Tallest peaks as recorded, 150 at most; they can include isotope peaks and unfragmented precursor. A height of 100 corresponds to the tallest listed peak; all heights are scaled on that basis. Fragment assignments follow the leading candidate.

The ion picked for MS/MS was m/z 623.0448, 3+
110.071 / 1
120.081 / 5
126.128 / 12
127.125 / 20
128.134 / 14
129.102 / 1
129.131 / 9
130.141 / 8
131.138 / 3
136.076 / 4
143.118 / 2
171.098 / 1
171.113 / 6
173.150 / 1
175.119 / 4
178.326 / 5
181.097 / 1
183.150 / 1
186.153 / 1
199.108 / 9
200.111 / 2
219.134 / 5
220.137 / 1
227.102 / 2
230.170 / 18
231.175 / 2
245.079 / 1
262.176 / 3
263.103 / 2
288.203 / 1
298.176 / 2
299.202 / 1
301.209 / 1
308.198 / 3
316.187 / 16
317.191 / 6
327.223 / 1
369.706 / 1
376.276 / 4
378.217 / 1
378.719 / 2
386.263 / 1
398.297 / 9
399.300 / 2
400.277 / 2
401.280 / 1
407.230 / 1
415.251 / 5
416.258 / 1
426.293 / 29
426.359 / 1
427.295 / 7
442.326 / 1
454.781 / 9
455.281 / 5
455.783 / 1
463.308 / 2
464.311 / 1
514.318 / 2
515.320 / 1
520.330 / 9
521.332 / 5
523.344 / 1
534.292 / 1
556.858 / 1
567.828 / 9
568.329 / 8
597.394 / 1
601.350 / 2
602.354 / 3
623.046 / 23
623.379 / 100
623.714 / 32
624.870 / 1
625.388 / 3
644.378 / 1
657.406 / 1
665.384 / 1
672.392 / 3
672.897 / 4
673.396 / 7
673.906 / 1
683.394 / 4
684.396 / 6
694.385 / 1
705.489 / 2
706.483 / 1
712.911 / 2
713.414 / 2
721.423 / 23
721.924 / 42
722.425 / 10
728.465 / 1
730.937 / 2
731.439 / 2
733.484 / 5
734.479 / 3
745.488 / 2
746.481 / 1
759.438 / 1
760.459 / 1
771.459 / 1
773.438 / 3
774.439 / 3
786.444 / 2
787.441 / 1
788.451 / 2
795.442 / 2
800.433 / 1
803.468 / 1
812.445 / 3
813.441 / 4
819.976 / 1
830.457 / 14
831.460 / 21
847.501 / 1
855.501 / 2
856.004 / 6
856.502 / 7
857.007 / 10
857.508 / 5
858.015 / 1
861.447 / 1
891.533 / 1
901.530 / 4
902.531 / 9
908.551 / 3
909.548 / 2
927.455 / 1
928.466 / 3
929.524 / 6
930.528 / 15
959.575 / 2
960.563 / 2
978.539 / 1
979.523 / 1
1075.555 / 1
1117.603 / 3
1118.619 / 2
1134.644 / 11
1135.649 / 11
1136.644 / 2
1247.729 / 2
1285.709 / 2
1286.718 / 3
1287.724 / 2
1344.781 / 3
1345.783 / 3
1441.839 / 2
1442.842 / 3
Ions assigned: 175.119 y1 +R; 745.488 y5; 908.551 y6 +Y; 454.781 y6^2; 1134.644 y8 +PE; 567.828 y8^2; 1247.729 y9 +L; 1344.781 y10 +P; 672.897 y10^2; 1441.839 y11 +P; 721.423 y11^2; 327.223 b1 +(tmt)-P; 426.293 b2 +V; 523.344 b3 +P; 733.484 b5 +PL; 959.575 b7 +PE; 728.465 y5-NH3; 891.533 y6-NH3; 712.911 y11-NH3^2; 398.297 a2; 705.489 a5; 623.046 precursor^3; 308.198 internal-PPL; 534.292 internal-PPLPE; 136.076 immonium Y; 230.170 intact tag; 126.128 reporter ion; 127.125 reporter ion; 128.134 reporter ion; 129.131 reporter ion; 130.141 reporter ion; 131.138 reporter ion; 231.175 intact tag isotope; 399.300 a2 isotope; 427.295 b2 isotope; 455.281 y6^2 isotope; 455.783 y6^2 2nd isotope; 568.329 y8^2 isotope; 673.396 y10^2 isotope; 713.414 y11-NH3^2 isotope; 909.548 y6 isotope; 1135.649 y8 isotope; 1136.644 y8 2nd isotope; 1345.783 y10 isotope
Peptide candidates:
- (tmt)-PVPPLPEYGGK(tmt)VR	99%
Modifications: a TMT 6/10/11-plex tag on the N-terminus and a TMT 6/10/11-plex tag on K11
Elemental formula: C82[13C]8H145N19[15N]2O21
Theoretical neutral mass: 1866.1133 Da
Backbone bonds with an ion: 8 of 12
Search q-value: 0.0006
From protein: ATP synthase peripheral stalk subunit b, mitochondrial (ATP5PB, P24539)
Protein positions: 43-55
Residues the ladder does not order: P6-E7, G9-V12

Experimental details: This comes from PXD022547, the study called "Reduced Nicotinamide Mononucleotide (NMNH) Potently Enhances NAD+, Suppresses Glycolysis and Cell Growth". The sample originates from Homo sapiens. Conditions of this sample: material: cultured cells. Cleavage enzyme: trypsin. The spectra come from Orbitrap Fusion Lumos, and fragmentation was by HCD.